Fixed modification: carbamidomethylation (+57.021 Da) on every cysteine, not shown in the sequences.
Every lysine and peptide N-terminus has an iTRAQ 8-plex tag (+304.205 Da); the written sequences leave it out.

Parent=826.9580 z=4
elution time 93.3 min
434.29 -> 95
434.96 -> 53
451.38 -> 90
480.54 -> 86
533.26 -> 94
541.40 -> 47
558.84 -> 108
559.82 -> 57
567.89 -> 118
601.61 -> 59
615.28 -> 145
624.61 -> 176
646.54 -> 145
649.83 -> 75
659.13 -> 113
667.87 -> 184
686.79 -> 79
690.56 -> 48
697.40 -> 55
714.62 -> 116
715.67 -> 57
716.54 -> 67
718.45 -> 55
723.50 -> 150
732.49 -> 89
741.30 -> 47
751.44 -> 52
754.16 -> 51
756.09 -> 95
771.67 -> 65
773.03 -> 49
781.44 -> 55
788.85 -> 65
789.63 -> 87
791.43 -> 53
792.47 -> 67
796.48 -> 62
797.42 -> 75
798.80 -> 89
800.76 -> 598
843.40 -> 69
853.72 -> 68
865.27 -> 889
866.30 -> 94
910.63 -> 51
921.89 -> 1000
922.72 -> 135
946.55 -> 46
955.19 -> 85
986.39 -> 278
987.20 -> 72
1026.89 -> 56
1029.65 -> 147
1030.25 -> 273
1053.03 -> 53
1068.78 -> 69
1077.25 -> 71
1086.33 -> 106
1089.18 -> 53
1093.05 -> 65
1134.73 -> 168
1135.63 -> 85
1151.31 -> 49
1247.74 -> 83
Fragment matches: y13^2+ (800.76), y14^2+ +E (865.27), y15^2+ +I (921.89), y16^2+ +E (986.39), y18^2+ +LS (1086.33), b1 +E (434.29), b2 +V (533.26), b3 +L (646.54), b8 (1134.73), b9 +L (1247.74), b9^2+ (624.61), a4 or b11^2+ (732.49), y8 or y17^2+ (1029.65), b8 M+1 (1135.63)
Likeliest peptide: EVLNSGTELSEIEPNVFLRPFLEVIR
Confidence: highly likely
Mods: only the fixed ones; Bond coverage: 9 of 25; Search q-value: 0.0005; Precursor neutral mass: 3303.803 Da; Residues whose order the peaks leave open: N4-E8, P14-R26

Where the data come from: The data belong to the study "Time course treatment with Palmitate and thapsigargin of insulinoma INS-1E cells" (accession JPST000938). Species of origin: Rattus rattus. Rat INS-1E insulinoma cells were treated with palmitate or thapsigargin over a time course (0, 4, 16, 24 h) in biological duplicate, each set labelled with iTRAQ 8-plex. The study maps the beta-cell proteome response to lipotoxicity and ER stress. The peptides result from digestion with trypsin. MS instrument: LTQ Orbitrap Velos | fragmentation: CID. Expect fragment mass errors of up to 0.5 m/z.